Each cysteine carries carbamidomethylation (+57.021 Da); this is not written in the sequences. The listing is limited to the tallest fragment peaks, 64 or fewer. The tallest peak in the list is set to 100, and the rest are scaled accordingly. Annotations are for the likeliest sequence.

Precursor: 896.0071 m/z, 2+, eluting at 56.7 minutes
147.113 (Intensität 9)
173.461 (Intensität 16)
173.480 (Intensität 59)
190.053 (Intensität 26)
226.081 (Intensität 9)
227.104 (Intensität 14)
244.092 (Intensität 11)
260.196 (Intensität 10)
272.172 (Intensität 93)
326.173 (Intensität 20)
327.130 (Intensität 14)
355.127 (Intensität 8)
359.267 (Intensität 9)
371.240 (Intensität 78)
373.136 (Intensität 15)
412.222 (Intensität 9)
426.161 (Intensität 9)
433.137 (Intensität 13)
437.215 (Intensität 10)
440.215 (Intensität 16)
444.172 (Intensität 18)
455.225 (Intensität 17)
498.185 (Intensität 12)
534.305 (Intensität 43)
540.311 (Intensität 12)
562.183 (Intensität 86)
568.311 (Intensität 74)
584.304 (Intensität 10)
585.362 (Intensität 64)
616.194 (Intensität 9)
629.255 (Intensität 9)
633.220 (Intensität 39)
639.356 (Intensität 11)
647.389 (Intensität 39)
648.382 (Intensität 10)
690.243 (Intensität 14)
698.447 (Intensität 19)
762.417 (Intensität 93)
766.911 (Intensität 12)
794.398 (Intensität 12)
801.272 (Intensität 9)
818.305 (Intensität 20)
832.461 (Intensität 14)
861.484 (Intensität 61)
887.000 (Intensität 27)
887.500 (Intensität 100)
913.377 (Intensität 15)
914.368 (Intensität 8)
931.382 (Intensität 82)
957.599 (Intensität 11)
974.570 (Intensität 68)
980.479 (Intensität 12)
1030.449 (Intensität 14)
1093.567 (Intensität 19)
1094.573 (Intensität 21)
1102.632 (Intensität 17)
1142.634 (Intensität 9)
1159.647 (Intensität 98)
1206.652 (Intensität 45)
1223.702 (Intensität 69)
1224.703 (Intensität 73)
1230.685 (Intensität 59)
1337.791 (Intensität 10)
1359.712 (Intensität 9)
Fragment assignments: 147.11 [y1 +K]; 260.20 [y2 +I]; 359.27 [y3 +V]; 585.36 [y5 +PE]; 698.45 [y6 +L]; 1223.70 [y10]; 455.23 [b4]; 568.31 [b5 +I]; 794.40 [b7 +PE]; 980.48 [b8 +W]; 1093.57 [b9 +I]; 1206.65 [b10 +L]; 437.22 [b4-H2O]; 540.31 [a5]; 887.00 [prec-H2O++]; 887.50 [prec-NH3++]; 326.17 [int DIP]; 327.13 [int PND]; 440.22 [int PNDI]; 1094.57 [b9 isotope]; 1224.70 [y10 isotope]
Possible peptides:
  KPNDIPEWILPEVIK, firm
PTMs: none; Precursor mass error: +1.0 ppm; Share of listed intensity explained: 34%; Measured neutral mass: 1790.000 Da; Residues whose order the peaks leave open: K1-D4, P6-E7, P11-E12

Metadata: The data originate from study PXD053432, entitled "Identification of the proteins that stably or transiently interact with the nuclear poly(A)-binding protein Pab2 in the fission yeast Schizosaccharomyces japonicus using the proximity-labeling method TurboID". The origin of the sample is Schizosaccharomyces japonicus. Enzymatic digestion was performed using trypsin. Spectra were acquired by HCD fragmentation; the instrument was Orbitrap Fusion.